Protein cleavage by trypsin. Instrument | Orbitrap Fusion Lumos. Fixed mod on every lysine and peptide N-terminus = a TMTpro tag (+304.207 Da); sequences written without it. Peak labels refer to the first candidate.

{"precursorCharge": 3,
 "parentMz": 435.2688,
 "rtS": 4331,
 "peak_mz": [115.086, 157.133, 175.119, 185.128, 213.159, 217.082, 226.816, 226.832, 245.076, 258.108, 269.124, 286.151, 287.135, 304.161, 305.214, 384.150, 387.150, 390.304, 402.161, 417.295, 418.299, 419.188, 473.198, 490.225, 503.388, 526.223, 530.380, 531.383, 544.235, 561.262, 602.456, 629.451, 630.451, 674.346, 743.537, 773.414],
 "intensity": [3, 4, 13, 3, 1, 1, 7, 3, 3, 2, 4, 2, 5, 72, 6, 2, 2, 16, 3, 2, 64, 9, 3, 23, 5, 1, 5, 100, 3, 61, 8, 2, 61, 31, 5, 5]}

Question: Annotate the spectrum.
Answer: y1 +R = 175.119, y2 +E = 304.161, y3 +D = 419.188, y4 +A = 490.225, y5 +A = 561.262, y6 +I = 674.346, y7 +V = 773.414, b1 +I = 418.299, b2 +L = 531.383, b3 +V = 630.451, b4 +I = 743.537, y2-H2O = 286.151, y2-NH3 = 287.135, y3-NH3 = 402.161, y4-NH3 = 473.198, y5-NH3 = 544.235, a1 = 390.304, a2 = 503.388, a3 = 602.456, int IA-CO = 157.133, int IA = 185.128, int LV = 213.159, int DE-CO = 217.082, int DE = 245.076, int AAD = 258.108, int AADE = 387.150, intact tag = 305.214

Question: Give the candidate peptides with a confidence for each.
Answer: {"ILVIAADER": "99%"}

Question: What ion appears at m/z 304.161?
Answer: The ion y2 accounts for m/z 304.161: the last 2 residues (ER), charge 1+.